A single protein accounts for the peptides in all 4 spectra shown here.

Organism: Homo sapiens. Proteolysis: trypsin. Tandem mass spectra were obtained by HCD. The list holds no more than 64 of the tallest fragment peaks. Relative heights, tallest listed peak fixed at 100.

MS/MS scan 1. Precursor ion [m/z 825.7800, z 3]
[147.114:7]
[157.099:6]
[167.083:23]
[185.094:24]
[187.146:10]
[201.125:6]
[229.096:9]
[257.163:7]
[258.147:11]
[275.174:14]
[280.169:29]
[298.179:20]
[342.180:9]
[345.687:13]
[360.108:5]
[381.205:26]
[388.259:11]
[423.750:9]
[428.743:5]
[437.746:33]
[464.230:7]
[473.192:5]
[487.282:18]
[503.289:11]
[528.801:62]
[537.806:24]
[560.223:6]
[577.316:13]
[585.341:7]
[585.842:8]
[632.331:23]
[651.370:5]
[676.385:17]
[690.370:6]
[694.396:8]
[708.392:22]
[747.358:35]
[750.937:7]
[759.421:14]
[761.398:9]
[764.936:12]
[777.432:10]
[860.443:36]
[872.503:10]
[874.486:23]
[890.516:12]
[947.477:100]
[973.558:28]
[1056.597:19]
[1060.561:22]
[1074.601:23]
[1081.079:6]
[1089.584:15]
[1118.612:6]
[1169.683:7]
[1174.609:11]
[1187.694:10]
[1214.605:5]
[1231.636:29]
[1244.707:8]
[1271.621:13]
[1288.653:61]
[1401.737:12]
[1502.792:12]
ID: PSLPGTHALVTIGGNLSLDEDIQK
Estimated confidence: confident, 99%
Peak identities: 147.11 y1 | 275.17 y2 | 388.26 y3 | 503.29 y4 | 632.33 y5 | 747.36 y6 | 860.44 y7 | 947.48 y8 | 1060.56 y9 | 1174.61 y10 | 1231.64 y11 | 1288.65 y12 | 1401.74 y13 | 1502.79 y14 | 1089.58 y21²⁺ | 185.09 b2 | 298.18 b3 | 690.37 b7 | 345.69 b7²⁺ | 761.40 b8 | 381.21 b8²⁺ | 874.49 b9 | 437.75 b9²⁺ | 973.56 b10 | 487.28 b10²⁺ | 1074.60 b11 | 537.81 b11²⁺ | 1187.69 b12 | 1244.71 b13 | 651.37 b14²⁺ | 708.39 b15²⁺ | 764.94 b16²⁺ | 257.16 y2-H2O | 258.15 y2-NH3 | 1214.61 y11-NH3 | 1271.62 y12-NH3 | 1081.08 y21-NH3²⁺ | 167.08 b2-H2O | 280.17 b3-H2O | 428.74 b9-H2O²⁺ | 1056.60 b11-H2O | 528.80 b11-H2O²⁺ | 1169.68 b12-H2O | 585.34 b12-H2O²⁺ | 157.10 a2 | 201.13 int SL | 229.10 int GGN | 342.18 int IGGN | 360.11 int DED | 464.23 int PGTHA | 473.19 int LDED | 577.32 int PGTHAL | 585.84 b12-H2O²⁺ 13C

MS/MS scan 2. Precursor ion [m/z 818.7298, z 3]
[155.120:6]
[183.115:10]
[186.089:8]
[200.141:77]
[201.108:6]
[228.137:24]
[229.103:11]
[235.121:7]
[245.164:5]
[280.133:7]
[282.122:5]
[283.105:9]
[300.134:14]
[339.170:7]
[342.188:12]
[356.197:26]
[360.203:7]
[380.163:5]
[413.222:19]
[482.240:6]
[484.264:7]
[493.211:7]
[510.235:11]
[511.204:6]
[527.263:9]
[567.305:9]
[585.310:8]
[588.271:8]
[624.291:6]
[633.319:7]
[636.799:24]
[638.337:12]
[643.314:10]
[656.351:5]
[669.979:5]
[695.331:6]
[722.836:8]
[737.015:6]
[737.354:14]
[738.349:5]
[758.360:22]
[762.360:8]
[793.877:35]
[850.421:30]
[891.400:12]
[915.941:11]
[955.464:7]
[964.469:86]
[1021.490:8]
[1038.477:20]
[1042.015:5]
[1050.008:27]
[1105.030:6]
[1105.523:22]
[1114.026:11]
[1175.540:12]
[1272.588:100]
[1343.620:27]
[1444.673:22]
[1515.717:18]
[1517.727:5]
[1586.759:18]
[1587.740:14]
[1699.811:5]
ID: NLQGNPMLAATAPHFEESWGQR
Estimated confidence: confident, 99%
Peak identities: 360.20 y3 | 633.32 y5 | 762.36 y6 | 891.40 y7 | 1038.48 y8 | 1175.54 y9 | 588.27 y9²⁺ | 1272.59 y10 | 636.80 y10²⁺ | 1343.62 y11 | 1444.67 y12 | 722.84 y12²⁺ | 1515.72 y13 | 758.36 y13²⁺ | 1586.76 y14 | 793.88 y14²⁺ | 850.42 y15²⁺ | 915.94 y16²⁺ | 964.47 y17²⁺ | 1021.49 y18²⁺ | 1050.01 y19²⁺ | 1114.03 y20²⁺ | 228.14 b2 | 356.20 b3 | 413.22 b4 | 527.26 b5 | 955.46 y17-H2O²⁺ | 1105.03 y20-H2O²⁺ | 1105.52 y20-NH3²⁺ | 339.17 b3-NH3 | 510.24 b5-NH3 | 737.35 b7-H2O | 200.14 a2 | 186.09 int QG | 201.11 int PM-CO | 229.10 int PM | 235.12 int PH | 300.13 int QGN | 342.19 int PML | 484.26 int PMLAA | 585.31 int PMLAAT

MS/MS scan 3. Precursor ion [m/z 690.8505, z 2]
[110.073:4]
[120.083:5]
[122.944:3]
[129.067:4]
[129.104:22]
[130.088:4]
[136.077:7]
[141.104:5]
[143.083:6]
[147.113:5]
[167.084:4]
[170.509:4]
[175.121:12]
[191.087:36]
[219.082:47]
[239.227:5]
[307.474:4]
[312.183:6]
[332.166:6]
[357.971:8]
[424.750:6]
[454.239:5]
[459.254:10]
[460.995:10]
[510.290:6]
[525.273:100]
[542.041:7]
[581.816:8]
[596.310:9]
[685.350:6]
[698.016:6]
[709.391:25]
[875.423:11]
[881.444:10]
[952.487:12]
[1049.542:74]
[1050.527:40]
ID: SMLPAGDLHFHR
Estimated confidence: confident, 99%
Peak identities: 175.12 y1 | 312.18 y2 | 459.25 y3 | 596.31 y4 | 709.39 y5 | 881.44 y7 | 952.49 y8 | 1049.54 y9 | 525.27 y9²⁺ | 581.82 y10²⁺ | 219.08 b2 | 332.17 b3 | 191.09 a2 | 129.07 int AG | 110.07 H immonium | 120.08 F immonium

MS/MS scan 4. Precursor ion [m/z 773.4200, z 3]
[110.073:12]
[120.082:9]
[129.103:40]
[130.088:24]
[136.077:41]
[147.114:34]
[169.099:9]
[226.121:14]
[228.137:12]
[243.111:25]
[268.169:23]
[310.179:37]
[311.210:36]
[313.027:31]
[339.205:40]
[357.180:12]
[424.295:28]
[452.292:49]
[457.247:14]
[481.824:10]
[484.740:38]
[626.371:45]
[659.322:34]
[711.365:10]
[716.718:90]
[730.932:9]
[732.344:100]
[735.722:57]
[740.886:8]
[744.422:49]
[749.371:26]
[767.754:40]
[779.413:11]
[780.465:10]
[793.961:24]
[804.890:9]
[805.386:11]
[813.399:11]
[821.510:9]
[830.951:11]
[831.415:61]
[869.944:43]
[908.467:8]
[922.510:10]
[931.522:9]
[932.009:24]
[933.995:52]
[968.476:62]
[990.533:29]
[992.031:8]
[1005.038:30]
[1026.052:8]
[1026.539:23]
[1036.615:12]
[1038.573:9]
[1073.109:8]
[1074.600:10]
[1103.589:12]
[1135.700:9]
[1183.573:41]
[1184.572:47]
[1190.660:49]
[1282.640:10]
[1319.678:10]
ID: LGPALKIQSQVSQHVGSMFYK
Estimated confidence: confident, 99%
Peak identities: 147.11 y1 | 310.18 y2 | 457.25 y3 | 732.34 y6 | 831.42 y7 | 968.48 y8 | 484.74 y8²⁺ | 1183.57 y10 | 1282.64 y11 | 749.37 y13²⁺ | 813.40 y14²⁺ | 869.94 y15²⁺ | 934.00 y16²⁺ | 990.53 y17²⁺ | 1026.05 y18²⁺ | 716.72 y19³⁺ | 268.17 b3 | 339.21 b4 | 452.29 b5 | 1036.62 b10 | 1135.70 b11 | 744.42 b14²⁺ | 793.96 b15²⁺ | 931.52 b18²⁺ | 1005.04 b19²⁺ | 129.10 y1-H2O | 130.09 y1-NH3 | 804.89 y14-NH3²⁺ | 922.51 b18-H2O²⁺ | 311.21 a4 | 424.30 a5 | 767.75 p-NH3³⁺ | 169.10 int PA | 226.12 int GPA | 228.14 int QV | 110.07 H immonium | 120.08 F immonium | 136.08 Y immonium | 805.39 y14-NH3²⁺ 13C | 1184.57 y10 13C

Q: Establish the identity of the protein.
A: Sterile alpha motif domain-containing protein 7 (SAMD7, Q7Z3H4).

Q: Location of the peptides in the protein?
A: SMLPAGDLHFHR (143-154), NLQGNPMLAATAPHFEESWGQR (159-180), PSLPGTHALVTIGGNLSLDEDIQK (303-326), LGPALKIQSQVSQHVGSMFYK (375-395).

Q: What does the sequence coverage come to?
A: covered=79; length=446 residues; coverage=18%